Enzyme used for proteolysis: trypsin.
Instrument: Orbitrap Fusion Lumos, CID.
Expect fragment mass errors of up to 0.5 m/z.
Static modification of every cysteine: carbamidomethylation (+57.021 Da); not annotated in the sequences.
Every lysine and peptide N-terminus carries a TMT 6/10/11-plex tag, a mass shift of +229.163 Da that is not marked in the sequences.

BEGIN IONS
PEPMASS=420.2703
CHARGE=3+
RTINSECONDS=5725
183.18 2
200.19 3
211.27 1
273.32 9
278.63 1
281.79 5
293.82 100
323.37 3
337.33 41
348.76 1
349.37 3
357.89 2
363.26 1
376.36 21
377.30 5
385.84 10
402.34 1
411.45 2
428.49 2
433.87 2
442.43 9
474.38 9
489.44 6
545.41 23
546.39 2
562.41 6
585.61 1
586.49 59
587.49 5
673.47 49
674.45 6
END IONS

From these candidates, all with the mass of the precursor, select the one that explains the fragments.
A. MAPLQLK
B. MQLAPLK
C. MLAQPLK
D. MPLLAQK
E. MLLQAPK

Option C: MLAQPLK. Match counts for b and y ions: 2 for A, 6 for B, 8 for C, 1 for D and 3 for E.

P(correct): 99%
Labelled peaks:
376.36	y1
489.44	y2
586.49	y3
293.82	y3(2+)
474.38	b2
545.41	b3
273.32	b3(2+)
673.47	b4
337.33	b4(2+)
385.84	b5(2+)
442.43	b6(2+)
377.30	y1 M+1
546.39	b3 M+1
587.49	y3 M+1
674.45	b4 M+1